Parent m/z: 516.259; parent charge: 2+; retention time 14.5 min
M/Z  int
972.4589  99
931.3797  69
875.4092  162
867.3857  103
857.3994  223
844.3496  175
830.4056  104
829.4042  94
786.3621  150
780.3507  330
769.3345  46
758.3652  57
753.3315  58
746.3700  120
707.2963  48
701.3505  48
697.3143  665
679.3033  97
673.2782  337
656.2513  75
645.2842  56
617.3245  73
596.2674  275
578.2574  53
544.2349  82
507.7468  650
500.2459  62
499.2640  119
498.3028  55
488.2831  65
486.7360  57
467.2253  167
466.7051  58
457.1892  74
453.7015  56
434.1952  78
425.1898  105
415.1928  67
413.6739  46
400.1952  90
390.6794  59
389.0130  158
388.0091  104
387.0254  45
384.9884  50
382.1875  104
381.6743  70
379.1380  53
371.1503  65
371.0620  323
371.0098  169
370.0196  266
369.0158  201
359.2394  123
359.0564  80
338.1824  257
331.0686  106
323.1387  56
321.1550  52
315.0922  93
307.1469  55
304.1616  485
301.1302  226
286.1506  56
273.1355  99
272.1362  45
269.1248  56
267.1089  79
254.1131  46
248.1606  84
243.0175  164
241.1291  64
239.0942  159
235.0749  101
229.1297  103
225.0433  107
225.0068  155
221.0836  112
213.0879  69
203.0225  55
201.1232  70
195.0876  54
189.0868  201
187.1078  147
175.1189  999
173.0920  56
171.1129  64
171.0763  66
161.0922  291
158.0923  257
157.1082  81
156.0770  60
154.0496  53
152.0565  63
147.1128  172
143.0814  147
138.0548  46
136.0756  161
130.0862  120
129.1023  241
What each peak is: 175.1189 y1; 507.7468 precursor-NH3^2+; 673.2782 b5; 158.0923 y1-NH3; 857.3994 b7; 875.4092 y7; 786.3621 b6; 359.2394 y3; 746.3700 y6; 229.1297 y2-NH3; 829.4042 a7; 544.2349 b4; 157.1082 y1-H2O; 656.2513 b5-NH3; 617.3245 y5; 415.1928 b3; 488.2831 y4; 758.3652 a6; 286.1506 b2; 645.2842 a5; 269.1248 b2-NH3; 769.3345 b6-NH3
Putative peptide: REEEELAR
Probability: 99%
PTMs: none
Chemical formula: C41H70N14O17
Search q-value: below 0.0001
Precursor neutral mass: 1030.503 Da
Another precursor seems to contribute: TSM(ox)TEEYR (2+, m/z 516.72): 189.0868 b2; 338.1824 y2; 467.2253 y3; 596.2674 y4; 697.3143 y5; 844.3496 y6; 931.3797 y7

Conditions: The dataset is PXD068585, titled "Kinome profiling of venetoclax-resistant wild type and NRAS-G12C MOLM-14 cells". Origin (species): Homo sapiens. The study asks how acute myeloid leukemia cells become resistant to venetoclax and gilteritinib, with RAS pathway stimulation as the suspected cause. Kinome profiling by multiplexed kinase inhibitor bead enrichment compared MOLM-14 cells with wild type or G12C-mutant NRAS, either treatment-naive or venetoclax resistant. Sample details: strain: MOLM-14; material: cells; genotype: NRAS G12C; extract: multiplexed kinase inhibitor bead enrichment. The proteins were cleaved with trypsin. Fragment spectra were generated by HCD and measured on Q Exactive HF.